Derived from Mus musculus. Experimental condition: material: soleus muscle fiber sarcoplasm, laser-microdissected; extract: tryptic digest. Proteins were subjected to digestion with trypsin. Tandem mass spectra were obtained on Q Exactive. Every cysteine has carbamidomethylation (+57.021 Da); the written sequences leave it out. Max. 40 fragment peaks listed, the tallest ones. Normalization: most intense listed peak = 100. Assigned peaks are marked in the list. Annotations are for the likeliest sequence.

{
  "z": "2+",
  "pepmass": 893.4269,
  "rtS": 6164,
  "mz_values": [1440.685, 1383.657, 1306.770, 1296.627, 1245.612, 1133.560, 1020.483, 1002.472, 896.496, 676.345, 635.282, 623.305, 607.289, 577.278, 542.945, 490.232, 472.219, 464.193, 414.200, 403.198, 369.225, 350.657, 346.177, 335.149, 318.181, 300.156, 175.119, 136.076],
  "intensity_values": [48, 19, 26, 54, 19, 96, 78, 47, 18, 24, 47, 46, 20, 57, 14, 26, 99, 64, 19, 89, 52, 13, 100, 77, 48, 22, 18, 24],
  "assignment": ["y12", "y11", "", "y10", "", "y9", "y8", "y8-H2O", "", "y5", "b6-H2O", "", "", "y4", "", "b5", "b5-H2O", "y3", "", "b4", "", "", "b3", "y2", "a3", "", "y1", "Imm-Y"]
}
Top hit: (+27.99)-FGIGSYLQSEVIECR, 90%
Modified residues: formylation on the N-terminus
Formula: C78H120N20O26S
Calculated mass: 1784.8403 Da
Explained intensity: 80%
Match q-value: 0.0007
Protein: Titin (Ttn, A2ASS6)
Residues: 31701-31715
Precursor neutral mass: 1784.839 Da